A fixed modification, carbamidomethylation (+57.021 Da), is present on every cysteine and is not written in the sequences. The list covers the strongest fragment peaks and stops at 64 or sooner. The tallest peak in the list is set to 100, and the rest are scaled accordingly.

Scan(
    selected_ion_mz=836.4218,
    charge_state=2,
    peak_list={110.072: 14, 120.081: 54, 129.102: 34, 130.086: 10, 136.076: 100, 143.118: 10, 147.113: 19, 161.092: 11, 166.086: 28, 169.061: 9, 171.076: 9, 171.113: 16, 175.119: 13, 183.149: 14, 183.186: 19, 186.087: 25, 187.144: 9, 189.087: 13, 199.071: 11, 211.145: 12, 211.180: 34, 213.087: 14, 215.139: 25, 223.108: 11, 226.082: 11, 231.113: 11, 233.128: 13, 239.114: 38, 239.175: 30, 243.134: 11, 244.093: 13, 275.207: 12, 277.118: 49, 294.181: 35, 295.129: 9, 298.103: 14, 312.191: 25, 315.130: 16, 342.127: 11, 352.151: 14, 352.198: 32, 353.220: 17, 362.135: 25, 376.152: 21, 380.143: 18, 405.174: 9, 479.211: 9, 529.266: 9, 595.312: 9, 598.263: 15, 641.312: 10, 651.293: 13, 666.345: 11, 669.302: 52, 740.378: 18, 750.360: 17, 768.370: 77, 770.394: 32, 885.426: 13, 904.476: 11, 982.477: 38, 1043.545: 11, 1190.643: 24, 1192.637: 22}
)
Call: THLMDAVPLTLGQEF
Match probability: 0.99
Mods: none
Calculated mass: 1670.8338 Da
Share of listed intensity explained: 40%
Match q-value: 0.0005
Precursor neutral mass: 1670.829 Da
Peptide ends: one end was not made by the enzyme
Stretches of unproven order: T1-H2, M4-D5, P8-L11, G12-Q13
Peak assignments: {"y1 +F": 166.086, "y2 +E": 295.129, "y8": 904.476, "b2 +TH": 239.114, "b3 +L": 352.198, "b5 +MD": 598.263, "b6 +A": 669.302, "b7 +V": 768.370, "b11": 1192.637, "y2-H2O": 277.118, "y3-H2O": 405.174, "b6-H2O": 651.293, "b7-H2O": 750.360, "a7": 740.378, "internal PLT-H2O": 294.181, "internal PLT": 312.191, "internal GQE": 315.130, "immonium H": 110.072, "immonium F": 120.081}

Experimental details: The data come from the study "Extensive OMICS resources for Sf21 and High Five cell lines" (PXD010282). The study's record names Spodoptera frugiperda and Trichoplusia ni. The sample: strain: Sf21; material: cells; extract: tryptic peptides, high pH reversed-phase prefractionated; method: MaxQuant Andromeda peak list, HCD FTMS. Digestion enzyme: trypsin. These are deconvoluted peaks, so an ion of higher charge, the precursor included, can appear at its 1+ m/z.